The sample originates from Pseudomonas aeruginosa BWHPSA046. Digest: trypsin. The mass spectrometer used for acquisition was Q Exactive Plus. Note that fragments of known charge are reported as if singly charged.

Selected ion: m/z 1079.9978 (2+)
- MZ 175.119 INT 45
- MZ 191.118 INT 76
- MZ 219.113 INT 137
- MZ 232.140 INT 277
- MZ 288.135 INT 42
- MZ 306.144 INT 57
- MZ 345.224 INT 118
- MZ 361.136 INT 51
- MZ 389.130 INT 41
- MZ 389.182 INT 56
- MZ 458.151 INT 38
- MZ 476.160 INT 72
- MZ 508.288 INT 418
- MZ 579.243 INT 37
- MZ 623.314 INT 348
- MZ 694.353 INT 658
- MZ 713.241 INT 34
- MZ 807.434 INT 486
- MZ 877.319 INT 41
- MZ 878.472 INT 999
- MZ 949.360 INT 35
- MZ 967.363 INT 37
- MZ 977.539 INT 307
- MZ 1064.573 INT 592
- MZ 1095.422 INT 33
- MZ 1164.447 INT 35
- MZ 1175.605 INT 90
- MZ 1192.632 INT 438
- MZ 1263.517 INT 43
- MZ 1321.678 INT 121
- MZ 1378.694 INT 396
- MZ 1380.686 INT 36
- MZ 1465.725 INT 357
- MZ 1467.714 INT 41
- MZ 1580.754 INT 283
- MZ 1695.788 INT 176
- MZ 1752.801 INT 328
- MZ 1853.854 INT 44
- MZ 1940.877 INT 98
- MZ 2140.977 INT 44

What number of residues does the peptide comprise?
The peptide has 21 residues.

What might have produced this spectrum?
{"FASTGDDSGEQSVALADYIGR": 0.99}

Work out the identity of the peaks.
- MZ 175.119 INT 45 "y1"
- MZ 191.118 INT 76 "a2"
- MZ 219.113 INT 137 "b2"
- MZ 232.140 INT 277 "y2"
- MZ 288.135 INT 42 "b3-18"
- MZ 306.144 INT 57 "b3"
- MZ 345.224 INT 118 "y3"
- MZ 361.136 INT 51 "internal STGD"
- MZ 389.130 INT 41 "internal TGDD"
- MZ 389.182 INT 56 "b4-18"
- MZ 458.151 INT 38 "none"
- MZ 476.160 INT 72 "none"
- MZ 508.288 INT 418 "y4"
- MZ 579.243 INT 37 "b6"
- MZ 623.314 INT 348 "y5"
- MZ 694.353 INT 658 "y6"
- MZ 713.241 INT 34 "none"
- MZ 807.434 INT 486 "y7"
- MZ 877.319 INT 41 "none"
- MZ 878.472 INT 999 "y8"
- MZ 949.360 INT 35 "b10-18"
- MZ 967.363 INT 37 "b10"
- MZ 977.539 INT 307 "y9"
- MZ 1064.573 INT 592 "y10"
- MZ 1095.422 INT 33 "b11"
- MZ 1164.447 INT 35 "b12-18"
- MZ 1175.605 INT 90 "y11-17"
- MZ 1192.632 INT 438 "y11"
- MZ 1263.517 INT 43 "b13-18"
- MZ 1321.678 INT 121 "y12"
- MZ 1378.694 INT 396 "y13"
- MZ 1380.686 INT 36 "none"
- MZ 1465.725 INT 357 "y14"
- MZ 1467.714 INT 41 "none"
- MZ 1580.754 INT 283 "y15"
- MZ 1695.788 INT 176 "y16"
- MZ 1752.801 INT 328 "y17"
- MZ 1853.854 INT 44 "y18"
- MZ 1940.877 INT 98 "y19"
- MZ 2140.977 INT 44 "none"